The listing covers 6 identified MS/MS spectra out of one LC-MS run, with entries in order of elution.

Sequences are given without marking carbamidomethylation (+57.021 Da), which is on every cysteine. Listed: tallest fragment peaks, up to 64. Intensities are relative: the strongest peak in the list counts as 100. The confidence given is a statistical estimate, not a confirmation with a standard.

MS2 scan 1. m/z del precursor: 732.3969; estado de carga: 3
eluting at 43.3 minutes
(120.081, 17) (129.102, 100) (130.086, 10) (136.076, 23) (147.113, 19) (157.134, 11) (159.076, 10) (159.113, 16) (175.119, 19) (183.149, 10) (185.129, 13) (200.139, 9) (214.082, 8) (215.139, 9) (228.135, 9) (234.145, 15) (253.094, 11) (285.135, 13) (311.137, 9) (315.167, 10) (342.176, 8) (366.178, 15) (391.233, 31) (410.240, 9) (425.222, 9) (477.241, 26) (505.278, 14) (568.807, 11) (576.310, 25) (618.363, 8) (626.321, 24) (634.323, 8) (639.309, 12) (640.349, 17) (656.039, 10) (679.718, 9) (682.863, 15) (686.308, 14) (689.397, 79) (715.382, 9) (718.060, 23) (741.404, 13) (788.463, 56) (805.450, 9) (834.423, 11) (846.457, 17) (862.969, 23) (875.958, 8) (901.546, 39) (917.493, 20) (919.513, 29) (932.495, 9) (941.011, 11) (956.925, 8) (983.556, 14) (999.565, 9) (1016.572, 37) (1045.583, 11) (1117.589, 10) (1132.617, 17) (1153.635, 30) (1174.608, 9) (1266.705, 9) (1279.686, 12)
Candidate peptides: {"(+43.01)-DAKLDKSQIHDIVLVGGSTR": "99%"}
Error: -0.8 ppm; Share of listed intensity explained: 44%; Backbone bonds with an ion: 15 of 19; Taxon: Homo sapiens; Residues the ladder does not order: S7-Q8, G16-T19
Marked peaks: 175.119 is y1 | 200.139 is internal AK | 253.094 is internal HD | 285.135 is b5-NH3²⁺ | 366.178 is internal IHD | 477.241 is y5 | 568.807 is y11-NH3²⁺ | 576.310 is y6 | 639.309 is b11-NH3²⁺ | 656.039 is y18³⁺ | 679.718 is y19³⁺ | 689.397 is y7 | 741.404 is y14²⁺ | 788.463 is y8 | 805.450 is y15²⁺ | 862.969 is y16²⁺ | 901.546 is y9 | 919.513 is y17²⁺ | 983.556 is y18²⁺ | 1016.572 is y10 | 1153.635 is y11 | 1266.705 is y12

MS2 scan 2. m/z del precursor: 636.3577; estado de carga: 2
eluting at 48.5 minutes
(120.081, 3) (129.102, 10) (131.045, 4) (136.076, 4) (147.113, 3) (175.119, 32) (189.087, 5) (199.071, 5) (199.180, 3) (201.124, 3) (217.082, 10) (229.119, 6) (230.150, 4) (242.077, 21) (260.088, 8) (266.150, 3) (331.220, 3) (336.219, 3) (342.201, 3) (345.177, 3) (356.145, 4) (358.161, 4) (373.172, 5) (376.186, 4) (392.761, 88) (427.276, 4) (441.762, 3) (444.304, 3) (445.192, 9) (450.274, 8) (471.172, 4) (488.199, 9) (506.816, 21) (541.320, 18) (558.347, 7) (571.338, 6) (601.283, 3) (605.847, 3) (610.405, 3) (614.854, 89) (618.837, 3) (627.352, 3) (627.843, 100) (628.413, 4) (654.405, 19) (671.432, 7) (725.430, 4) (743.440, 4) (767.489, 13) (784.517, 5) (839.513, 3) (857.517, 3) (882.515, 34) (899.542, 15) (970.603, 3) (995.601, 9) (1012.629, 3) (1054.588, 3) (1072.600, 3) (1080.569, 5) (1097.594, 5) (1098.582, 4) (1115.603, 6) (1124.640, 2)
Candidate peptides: {"(+43.01)-SEIDLLNIRR": "99%"}
Error: +1.2 ppm; Share of listed intensity explained: 70%; Backbone bonds with an ion: 9 of 9; Taxon: Homo sapiens; Residues the ladder does not order: none
Marked peaks: 131.045 is b1 | 175.119 is y1 | 201.124 is internal ID-CO | 229.119 is internal ID | 242.077 is b2-H2O | 260.088 is b2 | 331.220 is y2 | 336.219 is y5²⁺ | 342.201 is internal IDL | 345.177 is a3 | 358.161 is internal EID | 373.172 is b3 | 392.761 is y6²⁺ | 427.276 is y3-NH3 | 441.762 is y7-NH3²⁺ | 444.304 is y3 | 450.274 is y7²⁺ | 488.199 is b4 | 506.816 is y8²⁺ | 541.320 is y4-NH3 | 558.347 is y4 | 571.338 is y9²⁺ | 601.283 is b5 | 627.352 is precursor-H2O²⁺ | 627.843 is precursor-NH3²⁺ | 654.405 is y5-NH3 | 671.432 is y5 | 767.489 is y6-NH3 | 784.517 is y6 | 882.515 is y7-NH3 | 899.542 is y7 | 995.601 is y8-NH3 | 1012.629 is y8 | 1080.569 is b9-NH3 | 1097.594 is b9 | 1124.640 is y9-NH3

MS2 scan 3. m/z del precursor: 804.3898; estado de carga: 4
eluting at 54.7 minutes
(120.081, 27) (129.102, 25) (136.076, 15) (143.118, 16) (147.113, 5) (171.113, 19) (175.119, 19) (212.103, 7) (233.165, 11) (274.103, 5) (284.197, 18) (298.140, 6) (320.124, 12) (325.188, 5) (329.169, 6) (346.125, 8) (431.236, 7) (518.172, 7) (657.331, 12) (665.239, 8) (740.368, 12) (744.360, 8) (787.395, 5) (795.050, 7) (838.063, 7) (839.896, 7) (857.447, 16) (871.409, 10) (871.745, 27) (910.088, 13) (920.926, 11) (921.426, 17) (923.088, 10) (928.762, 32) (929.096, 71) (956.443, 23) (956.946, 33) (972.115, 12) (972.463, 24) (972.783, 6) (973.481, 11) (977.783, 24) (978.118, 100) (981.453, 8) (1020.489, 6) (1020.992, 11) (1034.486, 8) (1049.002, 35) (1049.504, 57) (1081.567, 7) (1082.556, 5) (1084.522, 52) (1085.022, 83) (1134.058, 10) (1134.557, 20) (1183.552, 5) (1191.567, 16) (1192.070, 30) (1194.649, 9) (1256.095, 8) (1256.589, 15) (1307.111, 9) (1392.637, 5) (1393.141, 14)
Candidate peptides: {"LGIFGDTEDVAGKAYTGREFDDLSPEQQR": "99%"}
Error: +2.7 ppm; Share of listed intensity explained: 70%; Backbone bonds with an ion: 17 of 28; Taxon: Homo sapiens; Residues the ladder does not order: F4-D6, Y15-D22, P25-E26
Marked peaks: 120.081 is immonium F | 136.076 is immonium Y | 143.118 is a2 | 171.113 is b2 | 175.119 is y1 | 274.103 is internal GDT | 284.197 is b3 | 320.124 is internal FGD | 329.169 is y5²⁺ | 346.125 is internal DTE | 431.236 is y3 | 657.331 is y5 | 744.360 is y6 | 839.896 is b17-NH3²⁺ | 857.447 is y7 | 871.409 is y23³⁺ | 871.745 is y23³⁺ iso1 | 920.926 is y15²⁺ | 921.426 is y15²⁺ iso1 | 928.762 is b26³⁺ | 929.096 is b26³⁺ iso1 | 956.443 is y16²⁺ | 956.946 is y16²⁺ iso1 | 977.783 is y26³⁺ | 1020.489 is y17²⁺ | 1020.992 is y17²⁺ iso1 | 1034.486 is y28³⁺ | 1049.002 is y18²⁺ | 1049.504 is y18²⁺ iso1 | 1084.522 is y19²⁺ | 1085.022 is y19²⁺ iso1 | 1134.058 is y20²⁺ | 1134.557 is y20²⁺ iso1 | 1191.567 is y21²⁺ | 1192.070 is y21²⁺ iso1 | 1256.095 is y22²⁺ | 1256.589 is y22²⁺ iso1

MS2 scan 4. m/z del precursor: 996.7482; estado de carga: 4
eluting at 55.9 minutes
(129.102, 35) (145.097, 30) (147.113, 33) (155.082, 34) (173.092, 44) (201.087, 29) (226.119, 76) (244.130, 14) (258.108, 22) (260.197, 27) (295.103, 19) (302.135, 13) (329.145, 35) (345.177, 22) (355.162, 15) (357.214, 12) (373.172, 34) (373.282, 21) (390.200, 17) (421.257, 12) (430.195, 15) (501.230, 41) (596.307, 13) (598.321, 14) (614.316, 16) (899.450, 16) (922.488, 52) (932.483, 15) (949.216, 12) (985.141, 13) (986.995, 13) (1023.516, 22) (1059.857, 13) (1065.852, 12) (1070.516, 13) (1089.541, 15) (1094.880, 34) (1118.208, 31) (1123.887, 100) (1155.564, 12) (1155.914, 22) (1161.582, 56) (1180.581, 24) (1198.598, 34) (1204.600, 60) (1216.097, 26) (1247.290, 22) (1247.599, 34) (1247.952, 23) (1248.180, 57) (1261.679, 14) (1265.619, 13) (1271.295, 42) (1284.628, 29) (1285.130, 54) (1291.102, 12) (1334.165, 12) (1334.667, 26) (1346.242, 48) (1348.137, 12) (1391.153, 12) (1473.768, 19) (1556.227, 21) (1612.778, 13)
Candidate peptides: {"ATAEQISSQTGNKVHAIQCDVRDPDMVQNTVSELIK at M+1": "90%"}
Share of listed intensity explained: 64%; Backbone bonds with an ion: 18 of 35; Taxon: Homo sapiens; Residues the ladder does not order: A1-T2, Q9-N12, I17-D20, V21-D23, P24-D25, M26-E33
Marked peaks: 129.102 is y1-H2O | 145.097 is a2 | 147.113 is y1 | 155.082 is b2-H2O | 173.092 is b2 | 201.087 is internal AE | 226.119 is b3-H2O | 244.130 is b3 | 258.108 is internal EQ | 260.197 is y2 | 302.135 is internal TAE | 329.145 is internal AEQ | 345.177 is a4 | 355.162 is b4-H2O | 373.172 is b4 | 373.282 is y3 | 421.257 is internal VHAI | 430.195 is internal TAEQ | 501.230 is b5 | 596.307 is b6-H2O | 614.316 is b6 | 922.488 is y16²⁺ | 932.483 is y24³⁺ | 1065.852 is y28³⁺ | 1070.516 is b20²⁺ | 1094.880 is y29³⁺ | 1123.887 is y30³⁺ | 1161.582 is y31³⁺ | 1180.581 is y20²⁺ | 1216.097 is y21²⁺ | 1247.290 is y33³⁺ | 1261.679 is y11 | 1284.628 is y22²⁺ | 1285.130 is y22²⁺ iso1 | 1334.165 is y23²⁺ | 1334.667 is y23²⁺ iso1 | 1473.768 is y13

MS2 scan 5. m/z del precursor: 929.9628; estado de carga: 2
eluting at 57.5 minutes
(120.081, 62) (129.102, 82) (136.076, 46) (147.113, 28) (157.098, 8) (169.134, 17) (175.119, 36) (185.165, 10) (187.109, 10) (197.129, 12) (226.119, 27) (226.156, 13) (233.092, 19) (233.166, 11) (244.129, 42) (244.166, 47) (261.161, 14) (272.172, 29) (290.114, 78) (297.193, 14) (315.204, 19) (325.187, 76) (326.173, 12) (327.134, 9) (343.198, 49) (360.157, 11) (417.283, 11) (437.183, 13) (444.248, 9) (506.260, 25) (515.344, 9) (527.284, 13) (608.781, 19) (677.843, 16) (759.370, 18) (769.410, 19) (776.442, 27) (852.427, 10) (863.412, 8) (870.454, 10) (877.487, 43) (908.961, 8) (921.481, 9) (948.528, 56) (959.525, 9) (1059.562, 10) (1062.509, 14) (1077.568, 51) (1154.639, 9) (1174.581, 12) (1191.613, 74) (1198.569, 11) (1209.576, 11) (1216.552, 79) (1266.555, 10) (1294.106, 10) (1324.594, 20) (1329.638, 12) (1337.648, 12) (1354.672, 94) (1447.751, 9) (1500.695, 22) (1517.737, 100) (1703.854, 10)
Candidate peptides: {"(+42.01)-ISVYYNEATGGKYVPR": "90%"}
Error: -8.1 ppm; Share of listed intensity explained: 38%; Backbone bonds with an ion: 10 of 15; Taxon: Homo sapiens; Residues the ladder does not order: S2-V3, G10-V14
Marked peaks: 136.076 is immonium Y | 175.119 is y1 | 272.172 is y2 | 677.843 is y12²⁺ | 759.370 is y13²⁺ | 776.442 is y7 | 852.427 is y15²⁺ | 877.487 is y8 | 948.528 is y9 | 1059.562 is y10-H2O | 1077.568 is y10 | 1174.581 is y11-NH3 | 1191.613 is y11 | 1337.648 is y12-NH3 | 1354.672 is y12 | 1517.737 is y13 | 1703.854 is y15

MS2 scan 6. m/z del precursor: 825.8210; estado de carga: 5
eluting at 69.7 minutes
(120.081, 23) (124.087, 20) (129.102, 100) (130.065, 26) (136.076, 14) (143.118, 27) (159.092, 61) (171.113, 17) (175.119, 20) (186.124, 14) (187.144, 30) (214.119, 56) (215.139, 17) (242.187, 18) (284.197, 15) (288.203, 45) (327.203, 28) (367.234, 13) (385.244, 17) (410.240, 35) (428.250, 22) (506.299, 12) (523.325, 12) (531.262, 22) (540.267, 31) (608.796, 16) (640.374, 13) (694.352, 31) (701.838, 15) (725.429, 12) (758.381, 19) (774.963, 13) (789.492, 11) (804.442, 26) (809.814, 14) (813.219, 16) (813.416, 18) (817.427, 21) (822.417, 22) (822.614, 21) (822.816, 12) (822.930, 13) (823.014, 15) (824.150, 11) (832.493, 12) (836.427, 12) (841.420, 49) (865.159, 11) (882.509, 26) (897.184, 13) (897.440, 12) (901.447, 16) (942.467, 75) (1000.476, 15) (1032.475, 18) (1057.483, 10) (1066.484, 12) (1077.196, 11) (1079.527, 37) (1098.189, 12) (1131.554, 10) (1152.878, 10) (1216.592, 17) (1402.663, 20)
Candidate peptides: {"GILTLKYPIEHGIITNWDDMEK(+42.01)IWHHTFYNELR": "90%"}
Error: +1.6 ppm; Share of listed intensity explained: 55%; Backbone bonds with an ion: 15 of 32; Residues the ladder does not order: G1-I2, L5-Y7, P8-I14, T15-N16, W17-K22, Y29-E31
Marked peaks: 120.081 is immonium F | 136.076 is immonium Y | 143.118 is a2 | 159.092 is immonium W | 171.113 is b2 | 175.119 is y1 | 187.144 is internal LT-CO | 215.139 is internal LT | 242.187 is internal LK | 284.197 is b3 | 288.203 is y2 | 367.234 is b4-H2O | 385.244 is b4 | 506.299 is internal TLKY | 531.262 is y8-H2O²⁺ | 540.267 is y8²⁺ | 608.796 is y9²⁺ | 694.352 is y5 | 701.838 is y10²⁺ | 758.381 is y11²⁺ | 774.963 is b14²⁺ | 789.492 is b7 | 822.417 is precursor-NH3⁵⁺ | 822.614 is precursor-NH3⁵⁺ iso1 | 822.816 is precursor-NH3⁵⁺ iso2 | 823.014 is precursor-NH3⁵⁺ iso3 | 841.420 is y6 | 882.509 is b16²⁺ | 942.467 is y7 | 1079.527 is y8 | 1216.592 is y9 | 1402.663 is y10

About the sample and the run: The specimen is from Homo sapiens. Recorded for this sample: clinical group: histologically normal; time: adult; material: natural killer cells; extract: basic reversed-phase peptide fractionation; method: basic reversed-phase fractionation, LTQ Orbitrap Elite; fraction: 04. Protease used: trypsin. MS2 fragmentation method: HCD.